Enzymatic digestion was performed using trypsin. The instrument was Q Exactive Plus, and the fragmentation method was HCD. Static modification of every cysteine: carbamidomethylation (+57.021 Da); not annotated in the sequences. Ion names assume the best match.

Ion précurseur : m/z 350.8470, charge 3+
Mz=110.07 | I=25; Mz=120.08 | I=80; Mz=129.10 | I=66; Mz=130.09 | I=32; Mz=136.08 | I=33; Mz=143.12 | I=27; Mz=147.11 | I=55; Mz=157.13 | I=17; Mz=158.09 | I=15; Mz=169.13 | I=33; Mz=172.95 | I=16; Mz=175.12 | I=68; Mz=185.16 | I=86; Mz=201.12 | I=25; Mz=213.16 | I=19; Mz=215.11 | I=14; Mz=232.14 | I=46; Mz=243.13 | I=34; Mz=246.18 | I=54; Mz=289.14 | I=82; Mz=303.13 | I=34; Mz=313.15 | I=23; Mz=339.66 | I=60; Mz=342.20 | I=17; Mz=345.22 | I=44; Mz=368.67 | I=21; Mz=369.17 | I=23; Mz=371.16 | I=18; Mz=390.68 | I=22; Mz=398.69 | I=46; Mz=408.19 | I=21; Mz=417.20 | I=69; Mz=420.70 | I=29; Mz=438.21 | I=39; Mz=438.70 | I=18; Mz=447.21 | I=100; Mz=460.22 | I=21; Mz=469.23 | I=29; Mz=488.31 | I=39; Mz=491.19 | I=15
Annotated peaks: 175.12 -> y(1) | 232.14 -> y(2) | 345.22 -> y(3) | 371.16 -> y(7) 2+ | 420.70 -> y(8) 2+ | 469.23 -> y(9) 2+ | 313.15 -> y(9) 3+ | 158.09 -> y(1)-NH3 | 215.11 -> y(2)-NH3 | 460.22 -> y(9)-H2O 2+
Ranked matches:
* IPVGAETLGR and a calcium ion in place of two protons (+37.947 Da), position not fixed by the fragments, 90%
Protein match: ATP synthase subunit beta (F6KMX5)